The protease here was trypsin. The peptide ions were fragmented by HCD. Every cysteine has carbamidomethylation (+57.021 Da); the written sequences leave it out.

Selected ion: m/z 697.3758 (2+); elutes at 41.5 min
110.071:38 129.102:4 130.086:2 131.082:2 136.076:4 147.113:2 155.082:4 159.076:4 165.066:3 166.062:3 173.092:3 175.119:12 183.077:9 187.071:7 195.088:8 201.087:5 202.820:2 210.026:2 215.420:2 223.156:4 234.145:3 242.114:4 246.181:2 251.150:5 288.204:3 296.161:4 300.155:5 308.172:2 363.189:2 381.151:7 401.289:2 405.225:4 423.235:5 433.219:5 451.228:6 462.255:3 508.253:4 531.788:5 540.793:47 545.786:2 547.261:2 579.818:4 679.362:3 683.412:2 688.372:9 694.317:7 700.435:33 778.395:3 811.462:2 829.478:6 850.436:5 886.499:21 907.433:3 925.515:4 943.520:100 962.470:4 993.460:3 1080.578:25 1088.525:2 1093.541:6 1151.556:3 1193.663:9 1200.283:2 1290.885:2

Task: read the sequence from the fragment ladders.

The precursor at m/z 697.3758, charge 2+, has a neutral mass of 1392.737 Da.

y ladder as read from the C-terminus, with water plus a proton (19.018) as the base:
y1 175.119: +156.101 = R
y2 288.204: +113.085 = L/I
y3 401.289: +113.085 = L/I
y? 700.435: +299.146 = perhaps L/I + W (order unknown)
y? 829.478: +129.043 = E
y? 886.499: +57.021 = G
y? 943.520: +57.021 = G
y? 1080.578: +137.058 = H
y? 1193.663: +113.085 = L/I
Difference between MH+ and the last y ion: 200.08 = perhaps A + E (order unknown)

The b series goes from the N-terminus, and its starting value is a proton (1.007):
b2 201.087: +200.080 = perhaps A + E (order unknown)
b4 451.228: +250.141 = perhaps H + L/I (order unknown)
b5 508.253: +57.025 = G
b? 694.317: +186.064 = perhaps W, or A + D, or E + G (order unknown)
b? 993.460: +299.143 = a stretch that the mass alone does not identify
From: last b ion; to: whole peptide (MH+ - H2O); difference: 382.27 = a stretch that the mass alone does not identify

What the steps support is [gap 200.080]LHGGE[gap 299.143]LLR; they leave the rest open. I and L are not distinguished.

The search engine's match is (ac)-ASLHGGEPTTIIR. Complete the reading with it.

Gap 200.080 -> (ac)-AS (200.080)
Gap 299.143 -> PTT (299.148)
Its calculated mass is 1392.736 Da, and the precursor gives 1392.737.

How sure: confident, 99%
Peaks accounted for:
| m/z | ion |
|---|---|
| 175.119 | y1+ |
| 288.204 | y2+ |
| 401.289 | y3+ |
| 700.435 | y6+ |
| 829.478 | y7+ |
| 886.499 | y8+ |
| 943.520 | y9+ |
| 1080.578 | y10+ |
| 540.793 | y10++ |
| 1193.663 | y11+ |
| 201.087 | b2+ |
| 451.228 | b4+ |
| 508.253 | b5+ |
| 694.317 | b7+ |
| 993.460 | b10+ |
| 683.412 | y6-NH3+ |
| 811.462 | y7-H2O+ |
| 925.515 | y9-H2O+ |
| 531.788 | y10-H2O++ |
| 183.077 | b2-H2O+ |
| 296.161 | b3-H2O+ |
| 433.219 | b4-H2O+ |
| 547.261 | b6-H2O+ |
| 173.092 | a2+ |
| 423.235 | a4+ |
| 688.372 | prec-H2O++ |
| 159.076 | int GE-CO |
| 187.071 | int GE |
| 195.088 | int HG |
| 223.156 | int LH-CO |
| 251.150 | int LH |
| 300.155 | int PTT |
| 308.172 | int LHG |
| 381.151 | int HGGE |
| 110.071 | immonium H |